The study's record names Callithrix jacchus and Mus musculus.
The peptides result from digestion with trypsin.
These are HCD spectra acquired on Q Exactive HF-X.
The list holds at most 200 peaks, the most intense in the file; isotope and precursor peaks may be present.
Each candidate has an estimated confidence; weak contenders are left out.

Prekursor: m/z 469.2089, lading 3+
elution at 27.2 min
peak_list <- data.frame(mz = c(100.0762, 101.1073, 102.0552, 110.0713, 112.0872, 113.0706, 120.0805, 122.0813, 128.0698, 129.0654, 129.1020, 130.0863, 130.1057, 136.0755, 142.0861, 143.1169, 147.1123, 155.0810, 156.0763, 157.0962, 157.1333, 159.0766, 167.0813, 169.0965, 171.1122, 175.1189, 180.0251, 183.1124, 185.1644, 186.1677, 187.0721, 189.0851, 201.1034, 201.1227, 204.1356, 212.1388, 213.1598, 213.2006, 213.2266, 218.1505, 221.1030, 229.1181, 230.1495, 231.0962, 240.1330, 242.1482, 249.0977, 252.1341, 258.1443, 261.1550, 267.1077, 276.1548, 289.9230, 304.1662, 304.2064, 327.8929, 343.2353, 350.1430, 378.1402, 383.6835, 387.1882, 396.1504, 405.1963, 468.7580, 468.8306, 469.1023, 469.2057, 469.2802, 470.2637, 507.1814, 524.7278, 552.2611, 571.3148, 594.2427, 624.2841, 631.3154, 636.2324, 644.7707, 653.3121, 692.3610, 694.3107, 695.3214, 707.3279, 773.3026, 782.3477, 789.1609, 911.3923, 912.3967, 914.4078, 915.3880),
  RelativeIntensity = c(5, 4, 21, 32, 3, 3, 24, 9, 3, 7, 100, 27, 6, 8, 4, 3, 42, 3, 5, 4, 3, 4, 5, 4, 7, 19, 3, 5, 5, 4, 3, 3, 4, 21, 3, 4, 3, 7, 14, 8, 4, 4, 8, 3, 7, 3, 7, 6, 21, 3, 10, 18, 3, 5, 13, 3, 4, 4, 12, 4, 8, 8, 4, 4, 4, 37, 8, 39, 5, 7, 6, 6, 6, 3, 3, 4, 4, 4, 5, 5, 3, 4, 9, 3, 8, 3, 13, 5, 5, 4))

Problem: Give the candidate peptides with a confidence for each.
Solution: VEEHEETFEEK, firm

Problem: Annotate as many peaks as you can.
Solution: 101.1073: Imm-K, 102.0552: Imm-E, 110.0713: Imm-H, 120.0805: Imm-F, 129.1020: y1-18, 130.0863: y1-17, 130.1057: y1-18 13C, 147.1123: y1, 201.1227: a2, 229.1181: b2, 258.1443: y2-18, 276.1548: y2, 378.1402: internal EEH-18, 387.1882: y3-18, 396.1504: internal EEH, 405.1963: y3, 469.2057: prec(3+), 524.7278: y8(2+), 552.2611: y4, 644.7707: y10-18(2+), 653.3121: y5, 782.3477: y6, 911.3923: y7, 912.3967: y7 13C

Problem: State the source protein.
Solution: Neurofilament medium polypeptide (Nefm, P08553, Mus musculus), residues 815 to 825; it is shared, with other genes numbering 1.